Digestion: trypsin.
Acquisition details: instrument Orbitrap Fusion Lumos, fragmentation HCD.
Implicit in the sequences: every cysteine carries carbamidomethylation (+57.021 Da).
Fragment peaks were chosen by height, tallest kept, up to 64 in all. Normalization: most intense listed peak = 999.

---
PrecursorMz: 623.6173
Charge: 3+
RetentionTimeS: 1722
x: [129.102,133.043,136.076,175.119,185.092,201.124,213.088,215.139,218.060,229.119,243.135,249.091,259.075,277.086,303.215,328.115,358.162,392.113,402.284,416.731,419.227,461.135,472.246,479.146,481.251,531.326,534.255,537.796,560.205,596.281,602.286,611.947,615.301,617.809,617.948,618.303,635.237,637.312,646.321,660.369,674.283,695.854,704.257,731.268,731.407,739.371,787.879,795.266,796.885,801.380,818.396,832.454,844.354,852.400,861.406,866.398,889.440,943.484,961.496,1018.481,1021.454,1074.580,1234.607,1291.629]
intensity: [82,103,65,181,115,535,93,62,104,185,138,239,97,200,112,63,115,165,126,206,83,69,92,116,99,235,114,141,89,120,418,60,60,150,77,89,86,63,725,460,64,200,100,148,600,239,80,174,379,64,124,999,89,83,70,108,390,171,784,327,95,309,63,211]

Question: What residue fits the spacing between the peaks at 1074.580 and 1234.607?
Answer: A residue mass of 160.031, that of cysteine (C) with carbamidomethylation, matches the observed gap of 160.027.

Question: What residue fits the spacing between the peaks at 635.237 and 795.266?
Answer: The spacing comes out at 160.029. That corresponds to cysteine (C) with carbamidomethylation, residue mass 160.031.

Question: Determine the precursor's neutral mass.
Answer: 1867.830 Da. Working: subtract the proton mass 1.00728 from the m/z, then multiply by 3.

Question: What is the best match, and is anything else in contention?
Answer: M[+15.9949]EDSVGCLETAEEVKR
Estimated confidence: 0.99

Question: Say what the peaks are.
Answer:
832.454 → y7
961.496 → y8
646.321 → y11^2
731.407 → y6
201.124 → int. EV-CO
660.369 → y5
602.286 → precursor-CH4SO^3
796.885 → y14^2
1074.580 → y9
249.091 → a2
739.371 → y13^2
531.326 → y4
1291.629 → y11
416.731 → y7^2
695.854 → y12^2
277.086 → b2
229.119 → int. EV
175.119 → y1
795.266 → b7
943.484 → y8-H2O
392.113 → b3
617.809 → y10^2
731.268 → b7-CH4SO
537.796 → y9^2
243.135 → int. LE
402.284 → y3
479.146 → b4
358.162 → int. EEV
303.215 → y2
218.060 → int. GC
133.043 → immonium C(cam)
481.251 → y8^2
259.075 → b2-H2O
213.088 → b2-CH4SO
472.246 → y8-H2O^2
844.354 → b8-CH4SO
560.205 → b5-H2O
635.237 → b6
852.400 → y15-H2O^2
787.879 → y14-H2O^2
617.948 → precursor-NH3^3
861.406 → y15^2
461.135 → b4-H2O
1234.607 → y10
328.115 → b3-CH4SO
637.312 → y11-H2O^2
215.139 → int. LE-CO

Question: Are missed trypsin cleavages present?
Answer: 1; cleavage was missed after K15.

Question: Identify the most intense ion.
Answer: mz=832.454; ion=y7; description=the last 7 residues (TAEEVKR), charge 1+

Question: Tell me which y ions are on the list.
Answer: y1, y2, y3, y4, y5, y6, y7, y8, y9, y10, y11, y12, y13, y14 and y15.

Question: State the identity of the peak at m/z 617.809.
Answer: m/z 617.809 is due to y10^2, that is, the last 10 residues (CLETAEEVKR), charge 2+.